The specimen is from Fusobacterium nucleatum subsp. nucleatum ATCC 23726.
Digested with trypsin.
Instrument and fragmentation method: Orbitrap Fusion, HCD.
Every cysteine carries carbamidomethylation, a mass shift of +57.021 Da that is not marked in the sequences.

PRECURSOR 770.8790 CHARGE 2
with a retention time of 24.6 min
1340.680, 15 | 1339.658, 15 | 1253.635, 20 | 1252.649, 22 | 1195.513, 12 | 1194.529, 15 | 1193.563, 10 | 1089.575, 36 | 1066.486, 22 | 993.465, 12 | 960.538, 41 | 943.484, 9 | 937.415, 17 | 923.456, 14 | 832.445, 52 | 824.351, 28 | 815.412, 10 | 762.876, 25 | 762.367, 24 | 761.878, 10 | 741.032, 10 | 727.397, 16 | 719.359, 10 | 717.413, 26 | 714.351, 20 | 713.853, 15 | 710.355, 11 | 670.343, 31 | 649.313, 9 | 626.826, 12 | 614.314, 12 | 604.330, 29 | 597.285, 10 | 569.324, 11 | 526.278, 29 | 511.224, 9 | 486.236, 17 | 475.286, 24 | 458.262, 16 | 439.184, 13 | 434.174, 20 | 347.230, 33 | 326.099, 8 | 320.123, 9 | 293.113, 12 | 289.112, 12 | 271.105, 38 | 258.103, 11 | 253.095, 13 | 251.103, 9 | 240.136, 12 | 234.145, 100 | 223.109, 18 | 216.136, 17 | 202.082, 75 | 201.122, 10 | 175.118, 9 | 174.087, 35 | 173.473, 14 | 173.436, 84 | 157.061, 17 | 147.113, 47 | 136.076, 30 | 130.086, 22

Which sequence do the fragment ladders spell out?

Precursor (2+) at m/z 770.8790: neutral mass 1539.743 Da.

From the C-terminus, the y series, with water plus one proton (19.018) as its origin:
y1 147.113: +128.095 = K
y2 234.145: +87.032 = S
y3 347.230: +113.085 = L/I
y4 475.286: +128.056 = Q
y5 604.330: +129.044 = E
y6 717.413: +113.083 = L/I
y7 832.445: +115.032 = D
y8 960.538: +128.093 = K
y9 1089.575: +129.037 = E
y10 1252.649: +163.074 = Y
Subtracting the last y ion from MH+: 288.10 = a gap that could be C(+57.02) + Q

b ladder (N-terminus first), start = proton (1.007):
b2 202.082: +201.075 = a gap that could be N + S
b3 289.112: +87.030 = S
b? 824.351: +535.239 = a gap (residues unknown)
b? 1066.486: +242.135 = a gap that could be E + L/I, or K + N
b? 1194.529: +128.043 = Q
From the last b ion to the whole peptide (MH+ - H2O): 328.21 = a gap (residues unknown)

Result: (201.075 Da)SYEKDLEQLSK, incomplete where a mass is shown. Leu and Ile weigh the same, so both are written L.

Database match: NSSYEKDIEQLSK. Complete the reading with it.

NS weighs 201.075, for the gap of 201.075.
Whole peptide: calculated 1539.742 Da, measured 1539.743.

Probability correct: 99%
Fragment annotation: y1-NH3 at 130.086 | imm. Y at 136.076 | y1 at 147.113 | a2 at 174.087 | internal-LS at 201.122 | b2 at 202.082 | y2-H2O at 216.136 | internal-SY-CO at 223.109 | y2 at 234.145 | internal-SY at 251.103 | b3-H2O at 271.105 | b3 at 289.112 | internal-YE at 293.113 | y3 at 347.230 | b4-H2O at 434.174 | y4-NH3 at 458.262 | y4 at 475.286 | y5 at 604.330 | y10++ at 626.826 | y11++ at 670.343 | y12++ at 713.853 | y12++ isotope at 714.351 | y6 at 717.413 | p-H2O++ at 761.878 | p-NH3++ at 762.367 | y7-NH3 at 815.412 | b7 at 824.351 | y7 at 832.445 | b8 at 937.415 | y8 at 960.538 | b9 at 1066.486 | y9 at 1089.575 | b10 at 1194.529 | y10 at 1252.649 | y11 at 1339.658